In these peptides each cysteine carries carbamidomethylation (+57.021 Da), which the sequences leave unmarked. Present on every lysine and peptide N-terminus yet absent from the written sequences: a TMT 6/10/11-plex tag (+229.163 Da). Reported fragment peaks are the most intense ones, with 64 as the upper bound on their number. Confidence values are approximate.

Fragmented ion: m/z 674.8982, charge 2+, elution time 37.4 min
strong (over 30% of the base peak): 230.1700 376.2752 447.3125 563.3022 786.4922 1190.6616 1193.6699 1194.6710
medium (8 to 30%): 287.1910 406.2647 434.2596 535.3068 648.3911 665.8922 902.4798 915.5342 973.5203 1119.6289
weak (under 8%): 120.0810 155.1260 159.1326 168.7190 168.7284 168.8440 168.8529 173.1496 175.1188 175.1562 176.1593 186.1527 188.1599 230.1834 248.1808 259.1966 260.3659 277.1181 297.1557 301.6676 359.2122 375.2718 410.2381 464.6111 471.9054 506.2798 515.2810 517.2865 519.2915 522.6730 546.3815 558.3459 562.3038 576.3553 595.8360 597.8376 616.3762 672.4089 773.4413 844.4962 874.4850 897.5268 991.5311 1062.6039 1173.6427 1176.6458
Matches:
- GFELPEAK - 98%
Calculated mass: 1347.7804 Da | Matched intensity: 61% | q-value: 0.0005 | Protein's organism: Oceanidesulfovibrio marinus | Precursor neutral mass: 1347.782 Da | Order taken from the database: L4-P5
Labelled peaks: immonium F at 120.0810 | tag ion at 230.1700 | a1 at 259.1966 | internal FE at 277.1181 | b1 at 287.1910 | y1 at 376.2752 | a2 at 406.2647 | b2 at 434.2596 | y2 at 447.3125 | a3 at 535.3068 | y3-H2O at 558.3459 | b3 at 563.3022 | y3 at 576.3553 | prec-H2O++ at 665.8922 | b5 at 773.4413 | y5 at 786.4922 | a6 at 874.4850 | y6-H2O at 897.5268 | b6 at 902.4798 | y6 at 915.5342 | b7 at 973.5203 | y7 at 1062.6039

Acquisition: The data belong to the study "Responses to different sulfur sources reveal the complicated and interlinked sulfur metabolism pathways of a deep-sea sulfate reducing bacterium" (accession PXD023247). organism=Oceanidesulfovibrio marinus. Digestion protease: trypsin. MS2 spectra: HCD, acquired on Q Exactive Plus.